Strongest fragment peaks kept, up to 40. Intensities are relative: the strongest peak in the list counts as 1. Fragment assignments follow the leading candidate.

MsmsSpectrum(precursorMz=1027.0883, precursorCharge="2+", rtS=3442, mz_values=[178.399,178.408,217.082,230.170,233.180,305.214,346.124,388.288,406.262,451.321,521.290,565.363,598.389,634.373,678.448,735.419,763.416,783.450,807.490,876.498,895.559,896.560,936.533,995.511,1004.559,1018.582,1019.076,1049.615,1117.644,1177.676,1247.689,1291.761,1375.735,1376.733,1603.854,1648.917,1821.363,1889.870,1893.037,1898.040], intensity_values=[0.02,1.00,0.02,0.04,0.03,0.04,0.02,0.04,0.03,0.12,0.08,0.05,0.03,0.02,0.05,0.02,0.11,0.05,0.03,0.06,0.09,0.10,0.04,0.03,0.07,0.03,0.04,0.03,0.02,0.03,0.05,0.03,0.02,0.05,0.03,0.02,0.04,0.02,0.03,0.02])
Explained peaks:
451.32 → y_1
565.36 → y_2
678.45 → y_3
807.49 → y_4
936.53 → y_5
1049.62 → y_6
1177.68 → y_7
406.26 → b_1
521.29 → b_2
634.37 → b_3
763.42 → b_4
876.50 → b_5
1004.56 → b_6
1117.64 → b_7
1375.74 → b_9
735.42 → a_4
1018.58 → parent-NH3++
305.21 → whole tag
1019.08 → parent-NH3++ isotope
Best candidate: [+304.2071]-TDLEIQIEELNK[+304.2071]
Match probability: 0.99
Precursor error: +1.0 ppm
Intensity explained: 34%
Cleavages seen: 11 of 11
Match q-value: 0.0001
Species: Homo sapiens
Residues whose order the peaks leave open: none

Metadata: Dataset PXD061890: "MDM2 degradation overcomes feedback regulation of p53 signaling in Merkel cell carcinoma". Origin (species): Homo sapiens. The sample was digested using trypsin. Acquisition: HCD on Orbitrap Fusion Lumos.